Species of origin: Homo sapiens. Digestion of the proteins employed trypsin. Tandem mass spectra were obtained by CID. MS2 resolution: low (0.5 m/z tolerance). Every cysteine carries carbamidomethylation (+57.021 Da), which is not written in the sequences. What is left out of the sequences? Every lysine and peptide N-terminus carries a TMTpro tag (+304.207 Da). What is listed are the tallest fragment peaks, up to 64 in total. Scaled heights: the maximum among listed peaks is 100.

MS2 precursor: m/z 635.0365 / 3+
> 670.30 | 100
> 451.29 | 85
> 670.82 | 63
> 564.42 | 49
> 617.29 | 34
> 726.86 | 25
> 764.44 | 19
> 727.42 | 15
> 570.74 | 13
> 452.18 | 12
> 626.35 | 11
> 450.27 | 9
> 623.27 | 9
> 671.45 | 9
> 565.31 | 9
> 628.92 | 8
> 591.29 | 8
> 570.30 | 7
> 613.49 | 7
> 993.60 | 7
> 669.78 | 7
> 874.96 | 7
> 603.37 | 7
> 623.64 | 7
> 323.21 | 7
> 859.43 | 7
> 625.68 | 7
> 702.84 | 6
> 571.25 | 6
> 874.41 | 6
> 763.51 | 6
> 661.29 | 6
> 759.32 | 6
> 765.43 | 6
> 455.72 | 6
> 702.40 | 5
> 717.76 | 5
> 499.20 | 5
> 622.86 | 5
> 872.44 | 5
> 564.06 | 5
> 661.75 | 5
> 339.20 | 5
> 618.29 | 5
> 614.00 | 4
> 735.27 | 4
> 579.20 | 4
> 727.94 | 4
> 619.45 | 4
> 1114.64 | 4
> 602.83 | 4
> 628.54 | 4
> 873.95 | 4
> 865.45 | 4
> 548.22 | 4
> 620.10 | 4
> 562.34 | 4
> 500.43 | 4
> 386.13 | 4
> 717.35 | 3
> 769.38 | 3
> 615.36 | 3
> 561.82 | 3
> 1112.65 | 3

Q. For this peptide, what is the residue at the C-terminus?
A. Lysine, K.

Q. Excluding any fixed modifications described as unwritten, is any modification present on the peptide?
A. Yes; oxidation on M7.

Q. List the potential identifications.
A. AQIFTQM(+15.99)QALK
ID confidence: 0.99
Other contenders: n/a

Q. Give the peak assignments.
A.
b9^2	670.30
y1	451.29
y2	564.42
b3	617.29
b10^2	726.86
b4 or y10^2	764.44
y1+i	452.18
y2+i	565.31
y7^2	570.30
b6	993.60
y4	763.51
y5^2	455.72
b3+i	618.29
b5	865.45

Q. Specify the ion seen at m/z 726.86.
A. The identity of the m/z 726.86 peak is b10^2: the first 10 residues (AQIFTQMQAL), charge 2+.

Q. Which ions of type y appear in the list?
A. y1, y2, y4, y5 and y7.

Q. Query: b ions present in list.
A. b3, b5, b6, b9 and b10.

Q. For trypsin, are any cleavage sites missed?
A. None.